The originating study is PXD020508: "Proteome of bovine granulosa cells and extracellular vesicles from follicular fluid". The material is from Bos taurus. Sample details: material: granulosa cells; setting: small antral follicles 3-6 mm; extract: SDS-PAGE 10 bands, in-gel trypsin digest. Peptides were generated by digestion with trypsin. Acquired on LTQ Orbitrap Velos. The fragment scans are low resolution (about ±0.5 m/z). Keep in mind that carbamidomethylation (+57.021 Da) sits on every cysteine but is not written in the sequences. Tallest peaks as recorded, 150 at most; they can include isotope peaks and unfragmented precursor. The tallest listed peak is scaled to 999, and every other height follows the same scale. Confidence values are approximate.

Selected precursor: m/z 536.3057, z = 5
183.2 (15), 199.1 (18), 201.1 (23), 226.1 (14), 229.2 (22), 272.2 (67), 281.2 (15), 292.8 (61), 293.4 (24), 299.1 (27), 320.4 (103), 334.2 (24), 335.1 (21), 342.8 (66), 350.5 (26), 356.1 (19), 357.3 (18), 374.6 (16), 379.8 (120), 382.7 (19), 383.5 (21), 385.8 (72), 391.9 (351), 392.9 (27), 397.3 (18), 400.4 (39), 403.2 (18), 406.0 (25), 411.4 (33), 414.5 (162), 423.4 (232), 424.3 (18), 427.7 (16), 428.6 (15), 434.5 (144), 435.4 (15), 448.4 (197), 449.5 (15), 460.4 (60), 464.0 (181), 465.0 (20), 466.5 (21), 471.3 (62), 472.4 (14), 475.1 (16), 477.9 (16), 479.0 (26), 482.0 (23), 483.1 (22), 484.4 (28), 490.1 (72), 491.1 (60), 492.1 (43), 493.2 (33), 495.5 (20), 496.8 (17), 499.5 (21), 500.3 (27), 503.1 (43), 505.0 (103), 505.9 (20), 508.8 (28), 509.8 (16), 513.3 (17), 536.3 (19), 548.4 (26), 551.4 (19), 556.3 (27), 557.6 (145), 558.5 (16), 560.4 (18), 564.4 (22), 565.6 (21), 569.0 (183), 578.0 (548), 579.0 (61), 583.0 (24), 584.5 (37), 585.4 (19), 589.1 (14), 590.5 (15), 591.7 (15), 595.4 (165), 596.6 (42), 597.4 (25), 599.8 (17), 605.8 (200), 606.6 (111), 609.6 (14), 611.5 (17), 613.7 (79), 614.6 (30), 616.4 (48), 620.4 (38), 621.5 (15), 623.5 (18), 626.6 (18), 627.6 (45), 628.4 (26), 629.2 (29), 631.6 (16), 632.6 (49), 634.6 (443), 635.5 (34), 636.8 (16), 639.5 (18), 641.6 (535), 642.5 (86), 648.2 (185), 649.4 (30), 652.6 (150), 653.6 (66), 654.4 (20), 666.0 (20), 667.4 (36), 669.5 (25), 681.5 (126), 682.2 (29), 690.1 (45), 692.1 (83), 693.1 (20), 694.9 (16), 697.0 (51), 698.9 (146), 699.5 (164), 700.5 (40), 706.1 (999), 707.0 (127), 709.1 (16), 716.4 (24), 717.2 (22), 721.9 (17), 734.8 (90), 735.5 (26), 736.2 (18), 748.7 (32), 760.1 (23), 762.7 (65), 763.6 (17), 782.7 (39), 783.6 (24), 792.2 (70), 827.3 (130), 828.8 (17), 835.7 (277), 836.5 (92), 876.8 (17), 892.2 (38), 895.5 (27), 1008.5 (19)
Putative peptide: IIRFHDIISDAEIEVVKDLAKPR
Conf.: confident, 99%
Chemical formula: C121H201N33O35; Calculated mass: 2676.4963 Da; Error: -1.6 ppm; Cleavages seen: 14 of 22; Source protein: Prolyl 4-hydroxylase subunit alpha-1 (P4HA1, Q1RMU3); Position in protein: 337-359; Precursor neutral mass: 2676.492 Da; Residues whose order the peaks leave open: I1-H5, S9-D10, E14-V15, A20-K21, P22-R23
Matched peaks: 272.2 [y2] | 391.9 [b6²⁺] | 414.5 [y7²⁺] | 423.4 [y11³⁺] | 448.4 [b7²⁺] | 464.0 [y8²⁺] | 471.3 [y4] | 472.4 [y4+i] | 505.0 [b8²⁺] | 557.6 [y15³⁺] | 578.0 [y10²⁺] | 584.5 [y5] | 585.4 [y5+i] | 595.4 [y16³⁺] | 605.8 [b10²⁺] | 634.6 [y11²⁺] | 641.6 [b11²⁺] | 667.4 [b5] | 681.5 [y6-H2O] | 698.9 [y12²⁺ or b18³⁺] | 699.5 [y6] | 700.5 [y6+i] | 706.1 [b12²⁺] | 734.8 [y13²⁺] | 827.3 [b14²⁺ or y7] | 835.7 [y15²⁺] | 895.5 [b7]